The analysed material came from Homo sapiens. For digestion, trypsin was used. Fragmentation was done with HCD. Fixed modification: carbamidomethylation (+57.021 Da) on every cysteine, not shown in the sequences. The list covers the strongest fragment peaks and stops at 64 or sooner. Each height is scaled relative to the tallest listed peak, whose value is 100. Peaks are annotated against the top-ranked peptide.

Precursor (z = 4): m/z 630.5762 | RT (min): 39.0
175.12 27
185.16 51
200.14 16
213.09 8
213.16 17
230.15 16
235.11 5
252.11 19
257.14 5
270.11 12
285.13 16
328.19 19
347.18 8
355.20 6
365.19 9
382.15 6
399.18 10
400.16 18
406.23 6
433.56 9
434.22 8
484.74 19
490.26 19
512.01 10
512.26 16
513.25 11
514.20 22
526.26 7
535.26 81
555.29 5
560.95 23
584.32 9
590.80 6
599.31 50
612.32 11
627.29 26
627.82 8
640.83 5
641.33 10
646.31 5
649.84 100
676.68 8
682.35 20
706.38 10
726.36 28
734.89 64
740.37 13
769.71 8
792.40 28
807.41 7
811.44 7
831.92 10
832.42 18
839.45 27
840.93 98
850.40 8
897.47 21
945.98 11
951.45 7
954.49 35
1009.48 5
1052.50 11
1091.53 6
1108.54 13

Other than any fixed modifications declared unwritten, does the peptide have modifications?
No.

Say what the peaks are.
175.12  y1 +R
434.22  y7++
484.74  y8++ +T
535.26  y9++ +T
599.31  y10++ +K
649.84  y11++ +T
433.56  y11+++
706.38  y12++ +I
734.89  y13++ +G
490.26  y13+++
792.40  y14++ +D
840.93  y15++ +P
560.95  y15+++
897.47  y16++ +L
954.49  y17++ +N
682.35  y18+++ +H
769.71  y20+++ +DF
807.41  y21+++ +L
213.16  b2 +VL
328.19  b3 +D
612.32  b5 +FH
726.36  b6 +N
839.45  b7 +L
526.26  b9++ +PD
1108.54  b10 +G
646.31  y5-NH3
850.40  y7-NH3
951.45  y8-NH3
1052.50  y9-NH3
590.80  y10-NH3++
640.83  y11-H2O++
641.33  y11-NH3++
831.92  y15-H2O++
832.42  y15-NH3++
945.98  y17-NH3++
185.16  a2
584.32  a5
213.09  internal-PD
230.15  internal-TK
252.11  internal-HN
257.14  internal-FH-CO
270.11  internal-PDG
285.13  internal-FH
365.19  internal-HNL
399.18  internal-FHN
400.16  internal-DFH
512.26  internal-FHNL
513.25  internal-LDFH
514.20  internal-DFHN

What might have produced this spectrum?
VLDFHNLPDGITKTTGFCATRR (very strong, 99%)

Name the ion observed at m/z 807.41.
m/z 807.41, ion y21+++, the last 21 residues (LDFHNLPDGITKTTGFCATRR), charge 3+.